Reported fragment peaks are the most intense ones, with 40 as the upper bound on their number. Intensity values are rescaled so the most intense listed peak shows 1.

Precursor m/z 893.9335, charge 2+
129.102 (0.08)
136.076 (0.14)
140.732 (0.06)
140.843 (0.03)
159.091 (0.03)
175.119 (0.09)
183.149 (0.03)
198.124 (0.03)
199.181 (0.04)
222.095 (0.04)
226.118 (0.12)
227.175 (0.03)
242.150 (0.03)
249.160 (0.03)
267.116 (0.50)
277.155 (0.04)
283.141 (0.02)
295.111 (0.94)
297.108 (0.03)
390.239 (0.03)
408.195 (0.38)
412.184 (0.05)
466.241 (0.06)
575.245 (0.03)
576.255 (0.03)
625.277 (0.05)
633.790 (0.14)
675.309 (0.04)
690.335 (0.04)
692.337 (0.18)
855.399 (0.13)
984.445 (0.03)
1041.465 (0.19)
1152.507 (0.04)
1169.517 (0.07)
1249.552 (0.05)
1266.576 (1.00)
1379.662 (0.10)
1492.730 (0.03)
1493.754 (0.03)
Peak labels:
y1+ +R: 175.119
y3+ +YQ: 466.241
y5+ +PE: 692.337
y6+ +Y: 855.399
y7+ +E: 984.445
y8+ +G: 1041.465
y9+ +Q: 1169.517
y10+ +P: 1266.576
y10++: 633.790
y11+ +L: 1379.662
y11++: 690.335
b2+ +MY: 295.111
b3+ +I: 408.195
y5-NH3+: 675.309
y9-H2O++: 576.255
y10-NH3+: 1249.552
y10-NH3++: 625.277
a2+: 267.116
int. PQ-CO: 198.124
int. IL-CO: 199.181
int. PQ: 226.118
int. IL: 227.175
int. YI-CO: 249.160
int. YI: 277.155
int. PQG: 283.141
int. YIL: 390.239
int. PQGE: 412.184
int. PQGEY: 575.245
imm(Y): 136.076
Proposed sequence: MYILPQGEYPEYQR (99%)
Mods: none | Monoisotopic mass: 1785.8396 Da | Mass error: +7.2 ppm | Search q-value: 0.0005 | From protein: Gamma-crystallin S (CRYGS, P22914) | Residues: 59-72 | Observed mass: 1785.852 Da | Cleavage: one end was not made by the enzyme

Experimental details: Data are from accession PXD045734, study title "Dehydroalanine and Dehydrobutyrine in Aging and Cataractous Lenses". Species sampled: Homo sapiens. Conditions of this sample: material: lens fiber cells; extract: urea-insoluble fraction; lens region: outer nucleus. For digestion, trypsin was used. These are HCD spectra acquired on Q Exactive.